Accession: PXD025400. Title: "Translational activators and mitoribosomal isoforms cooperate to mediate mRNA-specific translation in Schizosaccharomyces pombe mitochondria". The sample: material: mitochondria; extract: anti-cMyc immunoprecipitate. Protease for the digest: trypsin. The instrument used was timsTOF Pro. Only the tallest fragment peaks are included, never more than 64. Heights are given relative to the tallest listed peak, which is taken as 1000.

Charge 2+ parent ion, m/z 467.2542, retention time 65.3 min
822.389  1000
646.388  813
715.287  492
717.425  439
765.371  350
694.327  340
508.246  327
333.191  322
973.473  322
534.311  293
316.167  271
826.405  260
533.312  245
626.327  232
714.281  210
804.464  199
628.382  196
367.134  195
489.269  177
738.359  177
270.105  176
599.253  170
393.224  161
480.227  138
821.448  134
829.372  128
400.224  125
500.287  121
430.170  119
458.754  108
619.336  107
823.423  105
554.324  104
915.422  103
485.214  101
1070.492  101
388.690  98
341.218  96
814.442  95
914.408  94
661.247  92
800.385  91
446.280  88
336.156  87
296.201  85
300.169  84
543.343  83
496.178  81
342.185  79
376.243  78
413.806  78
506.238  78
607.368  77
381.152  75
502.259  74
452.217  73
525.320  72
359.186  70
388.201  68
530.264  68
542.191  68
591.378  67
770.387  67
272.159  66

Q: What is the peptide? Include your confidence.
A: ESALSLWK - 0.99

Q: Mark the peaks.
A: b3-H2O at 270.105, internal-SAL at 272.159, y2-NH3 at 316.167, y2 at 333.191, y3 at 446.280, internal-LSLW at 500.287, y4 at 533.312, y5-H2O at 628.382, y5 at 646.388, y6 at 717.425, y7 at 804.464
Further peaks fit a co-eluting peptide: IGAWDFAR/2 at m/z 468.24, with y3 at 393.224, y5 at 694.327, y6 at 765.371, y7 at 822.389